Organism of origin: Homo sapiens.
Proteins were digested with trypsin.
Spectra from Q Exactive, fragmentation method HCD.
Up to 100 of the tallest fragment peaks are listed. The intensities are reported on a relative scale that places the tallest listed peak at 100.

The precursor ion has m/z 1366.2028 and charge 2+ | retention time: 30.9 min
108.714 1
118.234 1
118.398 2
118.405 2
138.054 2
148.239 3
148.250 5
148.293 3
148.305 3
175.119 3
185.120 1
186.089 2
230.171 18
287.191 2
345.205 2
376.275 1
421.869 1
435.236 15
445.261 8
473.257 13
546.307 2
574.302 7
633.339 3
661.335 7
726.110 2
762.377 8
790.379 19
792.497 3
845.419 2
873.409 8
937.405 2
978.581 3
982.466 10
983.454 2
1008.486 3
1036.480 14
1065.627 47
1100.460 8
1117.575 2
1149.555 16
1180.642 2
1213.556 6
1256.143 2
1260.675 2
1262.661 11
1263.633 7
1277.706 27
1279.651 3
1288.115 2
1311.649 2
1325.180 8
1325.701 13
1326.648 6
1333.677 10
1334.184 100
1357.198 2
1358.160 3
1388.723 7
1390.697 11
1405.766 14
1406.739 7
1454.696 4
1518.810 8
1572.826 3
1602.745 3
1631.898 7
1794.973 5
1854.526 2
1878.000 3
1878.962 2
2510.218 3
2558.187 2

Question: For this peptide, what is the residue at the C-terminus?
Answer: Arginine, i.e. R.

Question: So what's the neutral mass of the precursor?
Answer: 2730.391 Da, calculated as (m/z − 1.00728) × 2.

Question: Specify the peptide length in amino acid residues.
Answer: Peptide length = 20 residues.

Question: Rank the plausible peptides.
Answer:
* [TMT6plex]-GGETSEM[Oxidation]YLIQPDSSVK[TMT6plex]PYR - 99%

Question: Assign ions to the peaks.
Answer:
* 1065.627 = y7+
* 1277.706 = y9+
* 790.379 = b6+
* 230.171 = tag ion
* 1149.555 = b9-CH4SO+
* 435.236 = y3+
* 1036.480 = b8-CH4SO+
* 1405.766 = y10+
* 473.257 = b3+
* 1390.697 = b11-CH4SO+
* 873.409 = b7-CH4SO+
* 445.261 = a3+
* 762.377 = a6+
* 1100.460 = b8+
* 574.302 = b4+
* 1388.723 = y10-NH3+
* 661.335 = b5+
* 1213.556 = b9+
* 1326.648 = b10+
* 1794.973 = y13+
* 1454.696 = b11+
* 175.119 = y1+
* 792.497 = y4+
* 633.339 = a5+
* 978.581 = y6+
* 287.191 = b1+
* 1260.675 = y9-NH3+
* 1357.198 = parent-H2O++
* 546.307 = a4+
* 937.405 = b7+
* 1180.642 = y8+